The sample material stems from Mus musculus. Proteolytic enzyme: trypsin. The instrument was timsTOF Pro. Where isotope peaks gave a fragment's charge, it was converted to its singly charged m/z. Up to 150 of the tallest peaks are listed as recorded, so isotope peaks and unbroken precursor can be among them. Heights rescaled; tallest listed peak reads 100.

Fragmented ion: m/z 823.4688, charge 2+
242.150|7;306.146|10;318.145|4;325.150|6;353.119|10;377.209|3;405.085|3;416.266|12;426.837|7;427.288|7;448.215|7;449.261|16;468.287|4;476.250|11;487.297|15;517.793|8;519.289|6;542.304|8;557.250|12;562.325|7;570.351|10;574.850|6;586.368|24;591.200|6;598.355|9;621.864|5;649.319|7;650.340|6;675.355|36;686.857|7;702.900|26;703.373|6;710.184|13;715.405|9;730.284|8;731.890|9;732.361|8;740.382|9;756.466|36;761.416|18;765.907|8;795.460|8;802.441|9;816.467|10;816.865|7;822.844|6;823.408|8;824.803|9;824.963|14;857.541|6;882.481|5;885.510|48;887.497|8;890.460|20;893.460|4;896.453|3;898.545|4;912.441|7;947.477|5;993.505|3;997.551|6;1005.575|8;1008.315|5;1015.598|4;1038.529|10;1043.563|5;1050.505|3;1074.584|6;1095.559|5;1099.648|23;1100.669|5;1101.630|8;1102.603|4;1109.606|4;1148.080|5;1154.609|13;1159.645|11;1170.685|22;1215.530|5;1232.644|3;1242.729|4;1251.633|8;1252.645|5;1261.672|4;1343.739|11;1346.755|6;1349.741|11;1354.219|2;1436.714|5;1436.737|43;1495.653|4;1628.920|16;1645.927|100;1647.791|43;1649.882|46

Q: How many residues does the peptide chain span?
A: Residues: 15.

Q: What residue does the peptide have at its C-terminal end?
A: Arginine, written R.

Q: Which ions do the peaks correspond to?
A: 416.266 y3, 487.297 y4, 586.368 y5, 756.466 y7, 885.510 y8, 1099.648 y9, 1170.685 y10, 702.900 y12^2, 242.150 b3, 476.250 b5, 761.416 b7, 890.460 b8, 947.477 b9, 1159.645 b11, 1343.739 b13, 1645.927 precursor, 306.146 internal AYA

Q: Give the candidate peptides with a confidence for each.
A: {"GLAYAAK(hib)EGLVALQR": "90%"}

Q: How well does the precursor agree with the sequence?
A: By calculation the m/z is 823.4672, which means an error of +1.9 ppm.

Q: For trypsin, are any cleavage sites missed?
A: Missed sites: 0.

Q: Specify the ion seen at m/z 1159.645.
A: Assignment for m/z 1159.645: b11, i.e. the first 11 residues (GLAYAAKEGLV), charge 1+.